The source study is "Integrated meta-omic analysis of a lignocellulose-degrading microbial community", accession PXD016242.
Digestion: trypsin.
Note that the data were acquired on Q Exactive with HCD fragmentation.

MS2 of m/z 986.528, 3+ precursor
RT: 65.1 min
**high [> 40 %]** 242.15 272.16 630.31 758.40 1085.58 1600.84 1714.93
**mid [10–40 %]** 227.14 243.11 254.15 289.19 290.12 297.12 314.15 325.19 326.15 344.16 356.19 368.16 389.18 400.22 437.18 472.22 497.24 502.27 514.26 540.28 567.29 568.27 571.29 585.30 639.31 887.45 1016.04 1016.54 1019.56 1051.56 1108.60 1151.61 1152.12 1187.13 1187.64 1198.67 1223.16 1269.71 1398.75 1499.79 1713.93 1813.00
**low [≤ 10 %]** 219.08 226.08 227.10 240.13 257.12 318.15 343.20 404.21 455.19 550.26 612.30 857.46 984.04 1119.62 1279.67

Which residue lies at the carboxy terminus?
K, lysine.

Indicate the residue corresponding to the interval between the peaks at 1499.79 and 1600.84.
The gap is 101.05, which matches threonine (T), residue mass 101.05.

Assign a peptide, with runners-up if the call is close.
SALQNAASIAAM(+15.99)VLTTEALVVEKPEQEK
P(correct): 99%

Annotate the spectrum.
219.08 (int(AM(+15.99))); 227.10 (int(PE)); 242.15 (int(LQ)); 243.11 (int(QN)); 254.15 (b3-H2O); 257.12 (int(NAA)); 272.16 (b3); 290.12 (int(AAM(+15.99))); 314.15 (int(QNA)); 318.15 (int(AM(+15.99)V)); 343.20 (int(AASI)); 344.16 (int(NAAS)); 356.19 (int(LQN)); 389.18 (int(AAM(+15.99)V)); 400.22 (b4); 404.21 (y3); 497.24 (b5-NH3); 514.26 (b5); 567.29 (b6-H2O); 568.27 (b6-NH3); 585.30 (b6); 612.30 (y5-H2O); 630.31 (y5); 639.31 (b7-NH3); 758.40 (y6); 857.46 (y15^2+); 887.45 (y7); 984.04 (y18-CH4SO^2+); 1016.04 (y18^2+); 1016.54 (y18^2+ M+1); 1019.56 (y19-CH4SO^2+); 1051.56 (y19^2+); 1085.58 (y9); 1151.61 (y21^2+); 1152.12 (y21^2+ M+1); 1187.13 (y22^2+); 1187.64 (y22^2+ M+1); 1198.67 (y10); 1269.71 (y11); 1279.67 (y24^2+); 1398.75 (y12); 1499.79 (y13); 1600.84 (y14); 1713.93 (y15); 1714.93 (y15 M+1); 1813.00 (y16)

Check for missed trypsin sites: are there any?
No missed cleavages.